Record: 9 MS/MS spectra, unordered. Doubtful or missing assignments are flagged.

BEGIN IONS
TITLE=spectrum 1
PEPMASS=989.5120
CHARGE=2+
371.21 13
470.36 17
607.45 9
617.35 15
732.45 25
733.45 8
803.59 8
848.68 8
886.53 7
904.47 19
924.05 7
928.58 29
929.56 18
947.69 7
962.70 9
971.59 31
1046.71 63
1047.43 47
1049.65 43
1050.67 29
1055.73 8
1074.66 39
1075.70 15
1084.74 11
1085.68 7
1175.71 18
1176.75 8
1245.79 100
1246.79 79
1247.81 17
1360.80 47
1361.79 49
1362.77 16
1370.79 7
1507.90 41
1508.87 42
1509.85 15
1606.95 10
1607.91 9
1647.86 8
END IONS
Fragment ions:
b4 371.21
b5 470.36
y5 607.45
b6 617.35
b7 732.45
b7+i 733.45
y7 848.68
b9 928.58
b9+i 929.56
y10 1049.65
y10+i 1050.67
y12 1245.79
y12+i 1246.79
y13 1360.80
y13+i 1361.79
b14 1370.79
y14 1507.90
y14+i 1508.87
y15 1606.95
y15+i 1607.91
Proposed peptide: GVDVVFDPVGGSQLFEALK picked at isotope +1
Est. probability: 0.90
Cleavages seen: 7 of 18
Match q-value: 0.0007
Residues whose order the peaks leave open: G1-V4, P8-V9, G10-S12, Q13-L14, F15-K19

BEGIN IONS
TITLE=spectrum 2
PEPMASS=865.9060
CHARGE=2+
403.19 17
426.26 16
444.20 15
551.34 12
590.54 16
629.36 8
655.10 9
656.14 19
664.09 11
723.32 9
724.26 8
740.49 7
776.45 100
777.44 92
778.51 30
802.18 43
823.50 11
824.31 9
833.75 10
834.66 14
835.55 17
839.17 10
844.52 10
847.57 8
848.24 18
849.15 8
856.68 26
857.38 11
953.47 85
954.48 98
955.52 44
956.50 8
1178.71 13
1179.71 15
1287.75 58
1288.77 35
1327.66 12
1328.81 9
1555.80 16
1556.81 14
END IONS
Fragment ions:
y3 403.19
b5 551.34
y5 629.36
b11^2 664.09
y6 776.45
b8 953.47
y9 1178.71
Proposed peptide: HIQGDRMDFPEVER picked at isotope +2
Est. probability: 0.60

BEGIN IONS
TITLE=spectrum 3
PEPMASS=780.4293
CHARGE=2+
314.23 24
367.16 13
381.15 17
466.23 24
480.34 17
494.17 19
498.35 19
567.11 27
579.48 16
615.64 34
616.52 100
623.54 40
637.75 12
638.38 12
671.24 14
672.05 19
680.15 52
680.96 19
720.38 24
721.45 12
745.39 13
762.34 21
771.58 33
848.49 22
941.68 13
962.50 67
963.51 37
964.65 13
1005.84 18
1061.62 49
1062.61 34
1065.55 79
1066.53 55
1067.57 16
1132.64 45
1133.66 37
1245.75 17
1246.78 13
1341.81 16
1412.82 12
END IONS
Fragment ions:
b3 314.23
b5-H2O 480.34
b5 498.35
y10^2 567.11
b6-H2O 579.48
y11^2 623.54
y12^2 680.15
y6 720.38
y6+i 721.45
y7 848.49
y8 962.50
y8+i 963.51
y9 1061.62
y9+i 1062.61
y10 1132.64
y10+i 1133.66
y11 1245.75
y11+i 1246.78
b12 1341.81
b13 1412.82
Proposed peptide: SLLLAVNKC[Carbamidomethyl]ENVAK picked at isotope +1
Est. probability: 0.99
Cleavages seen: 9 of 13
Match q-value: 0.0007
Residues whose order the peaks leave open: S1-L2, C9-V12

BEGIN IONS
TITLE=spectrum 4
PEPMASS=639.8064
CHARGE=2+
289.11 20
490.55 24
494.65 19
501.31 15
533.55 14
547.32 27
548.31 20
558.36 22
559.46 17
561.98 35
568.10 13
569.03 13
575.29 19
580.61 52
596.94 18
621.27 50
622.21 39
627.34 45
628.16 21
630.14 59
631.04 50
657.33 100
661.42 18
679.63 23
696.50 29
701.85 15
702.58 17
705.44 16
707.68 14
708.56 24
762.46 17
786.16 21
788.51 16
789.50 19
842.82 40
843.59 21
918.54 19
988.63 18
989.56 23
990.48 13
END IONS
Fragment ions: nothing assigned
Proposed peptide: unassigned

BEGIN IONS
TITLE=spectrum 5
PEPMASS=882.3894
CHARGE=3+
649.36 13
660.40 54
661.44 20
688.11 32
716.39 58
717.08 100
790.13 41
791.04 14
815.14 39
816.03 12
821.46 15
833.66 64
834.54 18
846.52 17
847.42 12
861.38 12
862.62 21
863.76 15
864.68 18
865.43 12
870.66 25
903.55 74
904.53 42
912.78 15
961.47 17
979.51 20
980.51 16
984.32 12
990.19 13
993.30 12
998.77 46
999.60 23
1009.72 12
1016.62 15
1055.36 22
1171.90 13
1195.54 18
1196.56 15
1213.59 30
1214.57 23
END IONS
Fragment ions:
b5 649.36
y5 660.40
y5+i 661.44
y11^2 688.11
y12^2 716.39
y13^2 790.13
b15^2 815.14
b7 821.46
y14^2 833.66
y6 846.52
y6+i 847.42
b16-H2O^2 862.62
y7 903.55
y7+i 904.53
y16^2 912.78
b9 979.51
b9+i 980.51
b18^2 993.30
y18^2 998.77
y8 1016.62
y19^2 1055.36
b21^2 1171.90
b11 1213.59
b11+i 1214.57
Proposed peptide: WSFDLGDGTSFGPNM[Oxidation]IGWGNWQR picked at isotope +1
Est. probability: 0.95
Cleavages seen: 12 of 22
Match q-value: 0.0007
Residues whose order the peaks leave open: W1-D4, G6-D7, G8-T9, P13-M15, G19-W21, Q22-R23

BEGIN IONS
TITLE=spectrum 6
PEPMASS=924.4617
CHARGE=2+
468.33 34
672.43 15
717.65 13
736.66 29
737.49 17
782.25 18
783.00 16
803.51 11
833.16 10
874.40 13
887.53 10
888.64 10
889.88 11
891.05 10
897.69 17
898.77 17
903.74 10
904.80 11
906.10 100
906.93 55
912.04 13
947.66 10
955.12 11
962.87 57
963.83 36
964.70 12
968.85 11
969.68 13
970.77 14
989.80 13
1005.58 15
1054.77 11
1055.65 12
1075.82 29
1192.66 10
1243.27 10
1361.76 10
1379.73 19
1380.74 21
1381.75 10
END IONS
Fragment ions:
y4 468.33
y6 672.43
y7 803.51
y8 874.40
y17^2 888.64
y9 1005.58
y13 1361.76
b14 1379.73
Proposed peptide: AADLDVASVMAMGFPPVR picked at isotope +1
Est. probability: 0.80

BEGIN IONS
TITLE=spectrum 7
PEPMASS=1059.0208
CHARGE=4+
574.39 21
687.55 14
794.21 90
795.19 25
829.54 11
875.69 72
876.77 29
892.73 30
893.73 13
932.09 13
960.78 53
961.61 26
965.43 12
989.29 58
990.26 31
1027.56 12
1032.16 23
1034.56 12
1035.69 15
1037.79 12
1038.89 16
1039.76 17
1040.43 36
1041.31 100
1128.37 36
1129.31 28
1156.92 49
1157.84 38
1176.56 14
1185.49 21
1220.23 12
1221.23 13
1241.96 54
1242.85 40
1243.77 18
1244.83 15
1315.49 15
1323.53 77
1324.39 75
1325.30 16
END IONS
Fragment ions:
y6 574.39
y7 687.55
y16^2 794.21
y9 829.54
y17^2 875.69
y18^2 932.09
y19^2 960.78
y20^2 989.29
y21^2 1038.89
b20^2 1128.37
b21^2 1156.92
b22-H2O^2 1176.56
b22^2 1185.49
b23^2 1241.96
b24^2 1323.53
Proposed peptide: AAN[Deamidated]KFAPFDQDFFLILDMAVGGLYPGFNINDAAIAEGAAR picked at isotope +1
Est. probability: 0.40
Other candidates: AANKFAPFDQDFFLILDMAVGGLYPGFN[Deamidated]INDAAIAEGAAR picked at isotope +1 (0.20); AANKFAPFDQDFFLILDMAVGGLYPGFNIN[Deamidated]DAAIAEGAAR picked at isotope +1 (0.10); AANKFAPFDQ[Deamidated]DFFLILDMAVGGLYPGFNINDAAIAEGAAR picked at isotope +1 (0.10)

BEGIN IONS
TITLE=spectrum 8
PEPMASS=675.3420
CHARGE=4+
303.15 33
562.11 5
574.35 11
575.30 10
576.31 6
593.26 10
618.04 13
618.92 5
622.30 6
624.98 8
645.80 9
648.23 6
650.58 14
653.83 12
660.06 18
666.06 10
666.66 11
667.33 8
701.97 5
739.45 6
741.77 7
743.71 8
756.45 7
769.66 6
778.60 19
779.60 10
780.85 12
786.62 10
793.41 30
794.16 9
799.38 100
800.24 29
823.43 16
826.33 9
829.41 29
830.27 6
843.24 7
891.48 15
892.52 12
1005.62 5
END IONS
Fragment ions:
y2 303.15
y15^3 562.11
b18^3 653.83
y6 739.45
y20^3 743.71
y14^2 778.60
b22^3 799.38
y7 826.33
y22^3 829.41
Proposed peptide: VLEQKFGIVKGTMTTTHSYTGDQR picked at isotope +1
Est. probability: 0.90
Cleavages seen: 7 of 23
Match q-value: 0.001
Residues whose order the peaks leave open: V1-L2, E3-Q4, K5-V9, G11-H17, Y19-D22, Q23-R24

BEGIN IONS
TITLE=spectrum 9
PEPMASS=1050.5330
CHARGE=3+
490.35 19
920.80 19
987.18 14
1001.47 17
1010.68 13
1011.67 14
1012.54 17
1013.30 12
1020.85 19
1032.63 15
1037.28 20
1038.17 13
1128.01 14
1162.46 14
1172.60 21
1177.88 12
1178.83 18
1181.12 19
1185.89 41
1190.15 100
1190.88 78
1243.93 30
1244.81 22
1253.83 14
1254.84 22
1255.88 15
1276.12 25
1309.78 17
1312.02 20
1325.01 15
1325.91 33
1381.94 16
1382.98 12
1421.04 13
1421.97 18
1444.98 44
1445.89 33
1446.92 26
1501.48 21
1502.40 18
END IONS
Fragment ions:
y8 or y26-H2O^3 1010.68
b18^2 1012.54
b20^2 1162.46
b21^2 1243.93
y21^2 1253.83
b25^2 1421.04
y12 1421.97
Proposed peptide: VAELLDKEGFHNEKDIGQLWYGLALC[Carbamidomethyl]K picked at isotope +3
Est. probability: 0.55
Other candidates: VAELLDKEGFHN[Deamidated]EKDIGQLWYGLALC[Carbamidomethyl]K picked at isotope +2 (0.15); VAELLDKEGFHNEKDIGQ[Deamidated]LWYGLALC[Carbamidomethyl]K picked at isotope +2 (0.05)
The 1 Da shift has two readings: isotope or deamidation.

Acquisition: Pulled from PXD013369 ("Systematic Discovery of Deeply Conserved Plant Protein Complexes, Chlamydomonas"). Sample origin: Chlamydomonas reinhardtii. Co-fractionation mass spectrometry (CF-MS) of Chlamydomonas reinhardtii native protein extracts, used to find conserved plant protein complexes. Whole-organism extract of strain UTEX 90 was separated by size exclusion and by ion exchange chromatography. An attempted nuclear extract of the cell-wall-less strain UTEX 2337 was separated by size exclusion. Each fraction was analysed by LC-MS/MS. Native lysis (liquid N2 grinding, freeze-thaw, NP40 buffer, sonication) or CelLytic PN nuclear extraction; SEC (BioSep-SEC-s4000) or mixed-bed ion exchange (PolyWAX-PolyWAX-PolyCAT); trypsin digestion (SP3 or in solution); C18 desalting; 75 min topspeed CID LC-MS/MS on Orbitrap Fusion or Fusion Lumos. The sample: run type: fraction series; strain: UTEX 2337 (cell wall-less); material: whole cells; extract: nuclear extract (CelLytic PN kit); method: size exclusion fractionation (BioSep-SEC-s4000), Orbitrap Fusion; fraction: 34. The protease here was trypsin. Fragments were measured at unit resolution, so match them within 0.5 m/z.